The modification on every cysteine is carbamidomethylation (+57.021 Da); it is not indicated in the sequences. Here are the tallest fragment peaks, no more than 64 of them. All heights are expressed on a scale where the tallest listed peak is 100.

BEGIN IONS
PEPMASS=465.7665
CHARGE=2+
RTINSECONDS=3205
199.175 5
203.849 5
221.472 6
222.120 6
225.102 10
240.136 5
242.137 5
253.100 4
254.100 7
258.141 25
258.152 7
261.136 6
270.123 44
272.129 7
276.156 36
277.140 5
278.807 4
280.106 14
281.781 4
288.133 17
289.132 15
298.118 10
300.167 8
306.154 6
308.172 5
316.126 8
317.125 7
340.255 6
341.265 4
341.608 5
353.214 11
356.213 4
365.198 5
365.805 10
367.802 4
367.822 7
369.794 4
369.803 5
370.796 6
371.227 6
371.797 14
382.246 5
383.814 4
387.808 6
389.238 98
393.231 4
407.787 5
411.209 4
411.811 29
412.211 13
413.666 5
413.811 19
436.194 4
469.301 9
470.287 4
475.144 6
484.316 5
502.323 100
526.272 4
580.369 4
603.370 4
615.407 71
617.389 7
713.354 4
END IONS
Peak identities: 276.156 y2; 389.238 y3; 502.323 y4; 615.407 y5; 316.126 b2; 371.227 y3-H2O; 484.316 y4-H2O; 298.118 b2-H2O; 288.133 a2; 469.301 internal ILLE
Top hit: EWILLEK
Chance of being right: 95%
Also possible: none found
Modifications: none | Chemical formula: C45H71N9O12 | Matched intensity: 46% | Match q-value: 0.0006 | Protein match: Exportin-4 (XPO4, Q9C0E2) | Species: Homo sapiens | Neutral mass: 929.518 Da

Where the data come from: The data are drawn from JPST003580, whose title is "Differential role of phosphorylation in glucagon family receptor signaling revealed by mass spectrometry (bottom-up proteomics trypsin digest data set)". In terms of species, the sample is from Homo sapiens. Recorded for this sample: strain: FreeStyle 293-F; material: cells; treatment: GIP (1-42); dose: 1 µM; time: 10 min. The peptides come from proteins digested with trypsin.